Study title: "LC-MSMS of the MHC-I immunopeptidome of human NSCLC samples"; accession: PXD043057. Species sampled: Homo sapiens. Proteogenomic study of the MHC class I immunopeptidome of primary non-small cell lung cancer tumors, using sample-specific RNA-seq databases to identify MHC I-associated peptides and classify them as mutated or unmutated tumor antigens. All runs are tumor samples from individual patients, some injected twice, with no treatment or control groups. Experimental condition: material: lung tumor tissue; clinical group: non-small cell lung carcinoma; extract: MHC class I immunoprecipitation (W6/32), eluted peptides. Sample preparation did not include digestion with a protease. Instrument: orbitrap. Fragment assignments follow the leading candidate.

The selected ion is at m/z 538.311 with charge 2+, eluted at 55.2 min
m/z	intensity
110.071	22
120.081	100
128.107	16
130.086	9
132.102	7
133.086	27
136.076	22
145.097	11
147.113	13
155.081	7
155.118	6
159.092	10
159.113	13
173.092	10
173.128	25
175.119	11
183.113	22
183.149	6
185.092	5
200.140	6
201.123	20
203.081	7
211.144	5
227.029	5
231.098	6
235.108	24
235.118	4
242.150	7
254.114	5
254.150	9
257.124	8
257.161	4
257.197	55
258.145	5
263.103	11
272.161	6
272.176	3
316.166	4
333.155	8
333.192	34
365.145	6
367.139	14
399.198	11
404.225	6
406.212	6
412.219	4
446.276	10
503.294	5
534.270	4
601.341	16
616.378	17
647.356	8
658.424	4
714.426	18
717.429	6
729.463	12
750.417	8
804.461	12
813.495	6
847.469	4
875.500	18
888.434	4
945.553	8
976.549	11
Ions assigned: 147.113: y1 +K, 333.192: y2 +W, 446.276: y3 +L, 616.378: y5 +GL, 717.429: y6 +T, 804.461: y7 +S, 875.500: y8 +A, 976.549: y9 +T, 201.123: b2 +VT, 272.161: b3 +A, 130.086: y1-NH3, 316.166: y2-NH3, 183.113: b2-H2O, 254.150: b3-H2O, 173.128: a2, 159.092: immonium W
Putative IDs:
1. VTASTGLLWK, near certain
PTMs: none | Formula: C50H82N12O14 | Matched intensity: 29% | Bond coverage: 8 of 9 | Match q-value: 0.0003 | Species: Homo sapiens